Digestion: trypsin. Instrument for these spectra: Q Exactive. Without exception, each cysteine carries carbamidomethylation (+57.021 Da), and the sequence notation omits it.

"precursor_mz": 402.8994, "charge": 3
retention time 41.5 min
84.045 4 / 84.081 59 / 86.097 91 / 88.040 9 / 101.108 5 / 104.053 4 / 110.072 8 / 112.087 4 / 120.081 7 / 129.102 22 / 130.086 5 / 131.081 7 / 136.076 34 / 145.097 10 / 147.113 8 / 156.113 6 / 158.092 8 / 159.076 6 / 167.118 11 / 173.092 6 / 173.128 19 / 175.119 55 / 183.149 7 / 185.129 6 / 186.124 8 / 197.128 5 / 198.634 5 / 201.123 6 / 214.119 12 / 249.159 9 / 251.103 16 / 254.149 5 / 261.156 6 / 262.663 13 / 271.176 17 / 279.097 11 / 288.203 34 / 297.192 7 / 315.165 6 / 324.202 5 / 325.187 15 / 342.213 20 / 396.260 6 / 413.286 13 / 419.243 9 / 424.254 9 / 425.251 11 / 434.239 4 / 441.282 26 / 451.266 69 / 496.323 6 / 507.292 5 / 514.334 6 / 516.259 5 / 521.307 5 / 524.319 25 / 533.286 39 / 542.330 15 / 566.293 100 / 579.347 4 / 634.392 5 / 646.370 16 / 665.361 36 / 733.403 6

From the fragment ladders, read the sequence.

Precursor (3+) at m/z 402.8994: neutral mass 1205.676 Da.

The y-ion series, read from the C-terminus, with a start of 19.018 (water plus a proton):
y1 175.119: +156.101 = R
y2 288.203: +113.084 = L/I
y3 451.266: +163.063 = Y
y4 566.293: +115.027 = D
y5 665.361: +99.068 = V
Step from the final y ion to the whole peptide (MH+): 541.32 = residues left unassigned

b series, N-terminal residue first, counted from a proton (1.007):
b(n) 342.213: +341.206 = residues left unassigned
b(n) 441.282: +99.069 = V
b(n) 542.330: +101.048 = T

Result: [gap 341.206]VTVDYLR, incomplete where a mass is shown. Leu and Ile weigh the same, so both are written L.

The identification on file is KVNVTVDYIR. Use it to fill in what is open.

KVN weighs 341.206, for the gap of 341.206.
The whole peptide comes to 1205.677 Da, against 1205.676 measured.

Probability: 99%
Ions assigned:
84.081  K-NH3 immonium
86.097  L/I immonium
88.040  D immonium
101.108  a1
112.087  R-NH3 immonium
136.076  Y immonium
158.092  y1-NH3
173.128  internal VT-CO
175.119  y1
186.124  internal VN-CO
201.123  internal VT
214.119  internal VN
251.103  internal DY-CO
262.663  b5-H2O++
271.176  y2-NH3
279.097  internal DY
288.203  y2
315.165  internal NVT
324.202  b3-H2O
325.187  b3-NH3
342.213  b3
413.286  a4
424.254  b4-NH3
434.239  y3-NH3
441.282  b4
451.266  y3
514.334  a5
524.319  b5-H2O
542.330  b5
566.293  y4
665.361  y5
Likely co-fragmented peptide: ASINMLR (2+, m/z 402.72): b2 159.076, y3 419.243, y4 533.286, y5 646.370, y6 733.403